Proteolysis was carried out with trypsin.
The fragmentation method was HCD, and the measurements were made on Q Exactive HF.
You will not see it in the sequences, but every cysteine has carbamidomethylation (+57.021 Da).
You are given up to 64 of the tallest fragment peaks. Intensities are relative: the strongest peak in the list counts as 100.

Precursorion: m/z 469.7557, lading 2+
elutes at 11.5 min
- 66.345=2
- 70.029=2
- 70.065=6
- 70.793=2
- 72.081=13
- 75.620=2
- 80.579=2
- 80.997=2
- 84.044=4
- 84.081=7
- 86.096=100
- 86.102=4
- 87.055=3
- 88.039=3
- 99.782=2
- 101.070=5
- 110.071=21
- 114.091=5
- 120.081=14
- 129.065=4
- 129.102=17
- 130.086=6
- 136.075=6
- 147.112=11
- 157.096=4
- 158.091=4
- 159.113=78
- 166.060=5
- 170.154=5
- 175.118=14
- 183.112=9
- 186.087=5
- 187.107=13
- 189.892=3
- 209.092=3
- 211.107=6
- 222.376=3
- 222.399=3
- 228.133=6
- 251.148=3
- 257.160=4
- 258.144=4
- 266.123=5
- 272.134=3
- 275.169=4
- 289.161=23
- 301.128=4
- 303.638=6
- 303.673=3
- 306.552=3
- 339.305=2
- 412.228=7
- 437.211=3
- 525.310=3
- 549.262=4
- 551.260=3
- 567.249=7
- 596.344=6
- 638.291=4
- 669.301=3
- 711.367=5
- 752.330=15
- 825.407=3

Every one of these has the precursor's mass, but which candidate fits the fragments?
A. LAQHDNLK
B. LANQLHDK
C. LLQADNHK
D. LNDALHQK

Option D: LNDALHQK.

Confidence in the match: 99%
Fragment assignments:
Imm-L/I: 86.096
Imm-H: 110.071
y1-H2O: 129.102
y1: 147.112
Imm-K-NH3: 84.081
y3: 412.228
y1-NH3: 130.086
y5: 596.344
b2-NH3: 211.107
b2: 228.133
Imm-Q: 101.070
y6: 711.367
Imm-Q-NH3: 84.044
y2-NH3: 258.144
y2-H2O: 257.160
y2: 275.169
Imm-N: 87.055
int. DALH: 437.211
y4: 525.310
Imm-D: 88.039
y7: 825.407